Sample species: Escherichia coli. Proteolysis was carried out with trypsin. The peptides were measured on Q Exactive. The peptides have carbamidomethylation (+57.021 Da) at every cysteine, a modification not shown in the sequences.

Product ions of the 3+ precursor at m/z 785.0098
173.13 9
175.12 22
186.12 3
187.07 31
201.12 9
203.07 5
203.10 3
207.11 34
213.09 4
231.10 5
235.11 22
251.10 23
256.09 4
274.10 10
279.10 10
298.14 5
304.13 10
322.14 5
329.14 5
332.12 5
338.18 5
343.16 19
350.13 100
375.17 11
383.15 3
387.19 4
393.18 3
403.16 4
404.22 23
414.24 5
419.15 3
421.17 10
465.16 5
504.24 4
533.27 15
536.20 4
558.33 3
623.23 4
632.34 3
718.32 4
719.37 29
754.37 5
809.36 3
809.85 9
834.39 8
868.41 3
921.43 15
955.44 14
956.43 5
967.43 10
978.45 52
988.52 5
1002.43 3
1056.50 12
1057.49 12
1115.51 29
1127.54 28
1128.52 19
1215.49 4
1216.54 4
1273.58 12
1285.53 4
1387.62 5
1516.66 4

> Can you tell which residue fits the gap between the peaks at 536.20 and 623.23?
The interval measures 87.03 and matches serine (S), residue mass 87.03.

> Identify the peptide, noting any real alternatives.
ADYADSLTENGTHGSDSVESAAR
Match confidence: high
Also possible: none close

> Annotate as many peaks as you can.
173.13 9 internal-SL-CO
175.12 22 y1
186.12 3 n/a
187.07 31 b2
201.12 9 internal-SL
203.07 5 internal-DS
203.10 3 internal-TE-CO
207.11 34 internal-YA-CO
213.09 4 internal-TE-H2O
231.10 5 internal-TE
235.11 22 internal-YA
251.10 23 internal-DY-CO
256.09 4 internal-ADS-H2O
274.10 10 internal-ADS
279.10 10 internal-DY
298.14 5 n/a
304.13 10 n/a
322.14 5 a3
329.14 5 n/a
332.12 5 b3-H2O
338.18 5 n/a
343.16 19 n/a
350.13 100 b3
375.17 11 n/a
383.15 3 n/a
387.19 4 internal-ADSL
393.18 3 a4
403.16 4 b4-H2O
404.22 23 y4
414.24 5 n/a
419.15 3 n/a
421.17 10 b4
465.16 5 internal-DYAD
504.24 4 n/a
533.27 15 y5
536.20 4 b5
558.33 3 n/a
623.23 4 b6
632.34 3 y6
718.32 4 n/a
719.37 29 y7
754.37 5 n/a
809.36 3 y16 2+
809.85 9 n/a
834.39 8 y8
868.41 3 n/a
921.43 15 y9
955.44 14 n/a
956.43 5 n/a
967.43 10 n/a
978.45 52 y10
988.52 5 n/a
1002.43 3 n/a
1056.50 12 n/a
1057.49 12 n/a
1115.51 29 y11
1127.54 28 n/a
1128.52 19 n/a
1215.49 4 n/a
1216.54 4 n/a
1273.58 12 y13
1285.53 4 n/a
1387.62 5 y14
1516.66 4 y15

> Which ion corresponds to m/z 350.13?
The ion b3 gives the peak at m/z 350.13; it corresponds to the first 3 residues (ADY), charge 1+.